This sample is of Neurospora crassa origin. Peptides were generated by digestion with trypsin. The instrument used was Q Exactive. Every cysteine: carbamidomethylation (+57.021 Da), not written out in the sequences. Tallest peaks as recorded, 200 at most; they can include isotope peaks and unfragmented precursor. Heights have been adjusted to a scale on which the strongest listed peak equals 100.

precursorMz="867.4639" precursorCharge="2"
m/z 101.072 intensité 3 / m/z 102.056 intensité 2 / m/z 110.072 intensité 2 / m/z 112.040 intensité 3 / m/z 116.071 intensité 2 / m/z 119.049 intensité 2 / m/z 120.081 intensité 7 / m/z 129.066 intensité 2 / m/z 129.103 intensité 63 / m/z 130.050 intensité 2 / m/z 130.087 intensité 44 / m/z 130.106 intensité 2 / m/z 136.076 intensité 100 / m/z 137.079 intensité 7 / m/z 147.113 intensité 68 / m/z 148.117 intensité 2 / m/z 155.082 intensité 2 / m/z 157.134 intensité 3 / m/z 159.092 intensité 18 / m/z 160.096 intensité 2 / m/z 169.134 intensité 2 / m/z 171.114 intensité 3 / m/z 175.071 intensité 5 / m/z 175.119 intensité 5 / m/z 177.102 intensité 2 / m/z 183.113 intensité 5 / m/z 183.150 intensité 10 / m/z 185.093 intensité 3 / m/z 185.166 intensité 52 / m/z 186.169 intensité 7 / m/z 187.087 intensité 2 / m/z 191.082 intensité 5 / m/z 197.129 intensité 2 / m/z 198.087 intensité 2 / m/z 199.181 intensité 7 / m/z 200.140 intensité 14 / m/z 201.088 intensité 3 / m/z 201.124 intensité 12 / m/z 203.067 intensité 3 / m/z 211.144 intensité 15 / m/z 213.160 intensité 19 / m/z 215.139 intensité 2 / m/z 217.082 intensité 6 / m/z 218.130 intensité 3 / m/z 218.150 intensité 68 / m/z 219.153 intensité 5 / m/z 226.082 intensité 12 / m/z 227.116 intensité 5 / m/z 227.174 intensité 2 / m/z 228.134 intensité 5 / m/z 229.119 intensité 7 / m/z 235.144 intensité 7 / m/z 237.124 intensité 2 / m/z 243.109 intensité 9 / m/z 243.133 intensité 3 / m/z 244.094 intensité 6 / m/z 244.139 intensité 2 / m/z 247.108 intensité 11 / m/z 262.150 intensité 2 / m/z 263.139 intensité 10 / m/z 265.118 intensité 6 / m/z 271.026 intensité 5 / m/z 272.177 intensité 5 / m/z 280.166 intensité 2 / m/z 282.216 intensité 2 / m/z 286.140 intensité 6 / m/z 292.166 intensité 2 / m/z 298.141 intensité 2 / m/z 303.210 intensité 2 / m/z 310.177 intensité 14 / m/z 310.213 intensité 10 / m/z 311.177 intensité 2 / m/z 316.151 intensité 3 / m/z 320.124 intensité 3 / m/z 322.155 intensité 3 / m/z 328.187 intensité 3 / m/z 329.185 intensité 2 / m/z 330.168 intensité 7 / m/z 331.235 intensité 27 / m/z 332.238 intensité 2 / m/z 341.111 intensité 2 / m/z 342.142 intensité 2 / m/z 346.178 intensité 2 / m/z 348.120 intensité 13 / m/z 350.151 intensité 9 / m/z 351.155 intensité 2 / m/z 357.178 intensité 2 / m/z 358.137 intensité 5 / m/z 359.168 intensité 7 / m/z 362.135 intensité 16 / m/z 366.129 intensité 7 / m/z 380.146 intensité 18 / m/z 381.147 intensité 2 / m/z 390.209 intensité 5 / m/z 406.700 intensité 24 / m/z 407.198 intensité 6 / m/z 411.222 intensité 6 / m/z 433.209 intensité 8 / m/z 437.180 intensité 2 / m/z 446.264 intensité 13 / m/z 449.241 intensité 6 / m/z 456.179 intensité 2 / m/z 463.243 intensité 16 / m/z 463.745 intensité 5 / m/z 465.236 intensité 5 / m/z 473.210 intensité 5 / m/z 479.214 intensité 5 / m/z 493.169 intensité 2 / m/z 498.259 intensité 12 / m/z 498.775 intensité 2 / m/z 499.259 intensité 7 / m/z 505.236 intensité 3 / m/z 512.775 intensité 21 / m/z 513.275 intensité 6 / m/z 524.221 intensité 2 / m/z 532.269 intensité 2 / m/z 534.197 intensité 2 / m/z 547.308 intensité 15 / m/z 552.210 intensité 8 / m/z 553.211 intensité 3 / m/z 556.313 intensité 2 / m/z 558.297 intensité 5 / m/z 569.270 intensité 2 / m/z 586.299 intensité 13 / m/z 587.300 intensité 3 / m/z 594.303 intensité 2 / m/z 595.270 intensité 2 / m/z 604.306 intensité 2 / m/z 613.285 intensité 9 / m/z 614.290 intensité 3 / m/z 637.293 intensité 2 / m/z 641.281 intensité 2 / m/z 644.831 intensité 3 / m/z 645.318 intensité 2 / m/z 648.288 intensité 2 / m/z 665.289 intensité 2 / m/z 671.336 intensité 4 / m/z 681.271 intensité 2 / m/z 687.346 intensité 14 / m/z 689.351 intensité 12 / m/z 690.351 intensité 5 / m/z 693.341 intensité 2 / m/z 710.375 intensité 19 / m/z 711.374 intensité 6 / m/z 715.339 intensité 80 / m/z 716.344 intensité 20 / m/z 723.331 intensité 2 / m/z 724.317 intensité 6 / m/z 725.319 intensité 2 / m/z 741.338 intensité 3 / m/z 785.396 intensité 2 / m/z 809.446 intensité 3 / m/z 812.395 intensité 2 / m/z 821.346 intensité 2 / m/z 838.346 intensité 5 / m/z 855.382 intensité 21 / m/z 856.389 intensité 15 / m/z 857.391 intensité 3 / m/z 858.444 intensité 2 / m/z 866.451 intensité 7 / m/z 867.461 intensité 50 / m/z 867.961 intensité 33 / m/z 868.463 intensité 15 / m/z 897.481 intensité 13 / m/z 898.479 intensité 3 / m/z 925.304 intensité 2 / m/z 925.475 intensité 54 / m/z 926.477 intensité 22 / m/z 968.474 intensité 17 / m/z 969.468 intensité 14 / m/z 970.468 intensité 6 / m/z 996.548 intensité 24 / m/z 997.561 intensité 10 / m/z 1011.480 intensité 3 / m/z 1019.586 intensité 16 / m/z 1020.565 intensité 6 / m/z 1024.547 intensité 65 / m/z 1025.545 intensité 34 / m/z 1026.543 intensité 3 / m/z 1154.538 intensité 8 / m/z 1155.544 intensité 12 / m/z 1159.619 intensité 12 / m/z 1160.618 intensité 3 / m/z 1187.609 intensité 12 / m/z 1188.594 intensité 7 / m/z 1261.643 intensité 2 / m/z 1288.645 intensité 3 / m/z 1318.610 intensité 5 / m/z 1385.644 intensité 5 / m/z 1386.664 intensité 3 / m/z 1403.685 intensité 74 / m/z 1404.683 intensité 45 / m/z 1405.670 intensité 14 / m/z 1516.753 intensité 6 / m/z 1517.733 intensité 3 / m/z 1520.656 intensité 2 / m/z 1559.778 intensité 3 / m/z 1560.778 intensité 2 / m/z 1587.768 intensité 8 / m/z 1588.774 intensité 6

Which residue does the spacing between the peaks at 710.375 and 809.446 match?
The peaks are 99.071 apart, matching valine (V) with residue mass 99.068.

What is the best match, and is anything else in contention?
SRDNLEPLVYTDIAK
P(correct): 0.90
Other candidates: -

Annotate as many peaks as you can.
imm. E 102.056
y(1)-H2O 129.103
y(1)-NH3 130.087
y(1)-H2O M+1 130.106
imm. Y 136.076
imm. Y M+1 137.079
y(1) 147.113
y(1) M+1 148.117
int. PL-CO 183.150
int. LV-CO 185.166
int. LV-CO M+1 186.169
y(2)-H2O 200.140
y(2)-NH3 201.124
int. PL 211.144
int. LV 213.160
int. LE-CO 215.139
int. TD 217.082
y(2) 218.150
y(2) M+1 219.153
b(2)-NH3 227.116
int. NL 228.134
int. DI 229.119
int. VY-CO 235.144
int. YT-CO 237.124
int. LE 243.133
int. YT-H2O 247.108
int. VY 263.139
int. YT 265.118
int. PLV 310.213
int. TDI 330.168
y(3) 331.235
y(3) M+1 332.238
b(3)-NH3 342.142
int. NLE 357.178
b(3) 359.168
int. YTD-H2O 362.135
int. YTD 380.146
int. YTD M+1 381.147
b(7)^2 406.700
b(7)^2 M+1 407.198
y(4) 446.264
b(4)-NH3 456.179
b(8)^2 463.243
b(8)^2 M+1 463.745
b(4) 473.210
int. VYTD 479.214
b(9)^2 512.775
b(9)^2 M+1 513.275
y(5) 547.308
a(5) 558.297
b(5)-NH3 569.270
b(5) 586.299
b(5) M+1 587.300
b(10)^2 594.303
b(11)^2 644.831
a(6) 687.346
int. PLVYTD 689.351
int. PLVYTD M+1 690.351
y(6)-NH3 693.341
y(6) 710.375
y(6) M+1 711.374
b(6) 715.339
b(6) M+1 716.344
b(14)-H2O^2 785.396
y(7) 809.446
b(7) 812.395
prec-H2O^2 858.444
prec^2 867.461
prec^2 M+1 867.961
prec^2 M+2 868.463
a(8) 897.481
a(8) M+1 898.479
b(8) 925.475
b(8) M+1 926.477
a(9) 996.548
y(9) 1019.586
b(9) 1024.547
b(9) M+1 1025.545
b(9) M+2 1026.543
a(10) 1159.619
a(10) M+1 1160.618
b(10) 1187.609
b(11) 1288.645
b(12) 1403.685
b(12) M+1 1404.683
b(13) 1516.753

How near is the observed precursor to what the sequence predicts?
By calculation the m/z is 867.4571, which means an error of +7.9 ppm.

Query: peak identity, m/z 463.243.
At m/z 463.243 the ion is b(8)^2, which denotes the first 8 residues (SRDNLEPL), charge 2+.

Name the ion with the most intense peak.
The signal at m/z 136.076 corresponds to imm. Y, namely the immonium ion of tyrosine.